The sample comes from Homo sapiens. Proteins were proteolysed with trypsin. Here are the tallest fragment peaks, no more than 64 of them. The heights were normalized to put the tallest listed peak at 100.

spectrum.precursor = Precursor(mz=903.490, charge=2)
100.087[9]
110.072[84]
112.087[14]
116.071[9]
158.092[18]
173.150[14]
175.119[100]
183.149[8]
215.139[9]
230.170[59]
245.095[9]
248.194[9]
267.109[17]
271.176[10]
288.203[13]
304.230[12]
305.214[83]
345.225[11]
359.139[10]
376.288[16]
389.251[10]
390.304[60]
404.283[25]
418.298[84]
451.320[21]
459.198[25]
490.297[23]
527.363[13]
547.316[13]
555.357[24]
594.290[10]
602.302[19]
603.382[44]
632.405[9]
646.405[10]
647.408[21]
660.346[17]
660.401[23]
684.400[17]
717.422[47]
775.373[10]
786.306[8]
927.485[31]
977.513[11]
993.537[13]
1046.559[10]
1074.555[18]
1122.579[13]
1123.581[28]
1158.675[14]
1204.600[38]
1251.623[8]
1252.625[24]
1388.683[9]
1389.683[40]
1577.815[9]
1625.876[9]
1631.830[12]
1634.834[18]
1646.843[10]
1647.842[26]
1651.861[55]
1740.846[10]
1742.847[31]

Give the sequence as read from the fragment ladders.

Neutral mass 1804.965 Da (precursor m/z 903.490, 2+).

Start at 19.018 (water plus a proton) and follow the y series from the C-terminus:
y1 175.119: +156.101 = R
y2 288.203: +113.084 = L/I
y3 389.251: +101.048 = T
y4 490.297: +101.046 = T
y5 603.382: +113.085 = L/I
y? 993.537: +390.155 = a gap, not read here
y? 1122.579: +129.042 = E
y? 1251.623: +129.044 = E
y? 1388.683: +137.060 = H
Gap between the last y ion and the whole peptide (MH+): 417.29 = L/I with the terminal +304.21

b series, read from the N-terminus, beginning at a proton (1.007):
b1 418.298: +417.291 = L/I with the terminal +304.21
b2 555.357: +137.059 = H
b3 684.400: +129.043 = E
b5 927.485: +243.085 = tentatively D + Q, or E + N, or G + W, order unknown
b6 1074.555: +147.070 = F

The complement of y 993.537 lies 114.04 from b 927.485: N
The complement of y 603.382 lies 129.04 from b 1074.555: E

For the matched peptide, [TMTpro]-LHEENFEITTLR, the calculated mass is 1804.964 Da. The mass differences alone cannot distinguish L from I.

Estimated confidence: almost certain
Peak identities: immonium H 110.072 | immonium R-17 112.087 | y1-17 158.092 | y1 175.119 | int(IT) 215.139 | int(HE) 267.109 | y2-17 271.176 | y2 288.203 | intact tag 305.214 | y3 389.251 | a1 390.304 | b1 418.298 | y4 490.297 | a2 527.363 | b2 555.357 | b7^2 602.302 | y5 603.382 | b3 684.400 | b5 927.485 | y8 993.537 | a6 1046.559 | b6 1074.555 | y9 1122.579 | y10 1251.623 | y11 1388.683